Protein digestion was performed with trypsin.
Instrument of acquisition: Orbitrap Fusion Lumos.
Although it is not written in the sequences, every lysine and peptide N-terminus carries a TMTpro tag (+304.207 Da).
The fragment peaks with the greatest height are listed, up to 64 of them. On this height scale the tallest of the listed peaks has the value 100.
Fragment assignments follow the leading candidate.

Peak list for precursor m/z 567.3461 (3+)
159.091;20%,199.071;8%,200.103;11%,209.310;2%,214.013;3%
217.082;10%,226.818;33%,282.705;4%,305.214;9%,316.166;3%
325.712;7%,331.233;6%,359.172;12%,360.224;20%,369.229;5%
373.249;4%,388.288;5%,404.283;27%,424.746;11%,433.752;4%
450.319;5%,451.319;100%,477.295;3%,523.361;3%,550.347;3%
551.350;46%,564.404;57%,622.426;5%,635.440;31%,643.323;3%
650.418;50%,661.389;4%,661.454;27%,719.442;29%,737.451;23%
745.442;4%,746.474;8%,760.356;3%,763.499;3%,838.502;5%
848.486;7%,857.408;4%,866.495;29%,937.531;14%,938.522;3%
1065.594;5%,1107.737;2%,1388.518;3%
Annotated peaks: 199.071 = int. SE-H2O, 200.103 = int. AQ, 217.082 = int. SE, 282.705 = y2++, 305.214 = intact tag, 404.283 = b1, 451.319 = y1, 523.361 = a2, 551.350 = b2, 564.404 = y2, 622.426 = a3, 635.440 = y3, 650.418 = b3, 719.442 = b4-H2O, 737.451 = b4, 746.474 = y4-NH3, 763.499 = y4, 838.502 = a5, 848.486 = b5-H2O, 866.495 = b5, 937.531 = b6, 1065.594 = b7
Leading candidate: VFVSEAQAIK
Assignment confidence: 0.99
Mods: only the fixed ones; Elemental formula: C66[13C]14H132N14[15N]4O21; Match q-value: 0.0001; Observed mass: 1699.016 Da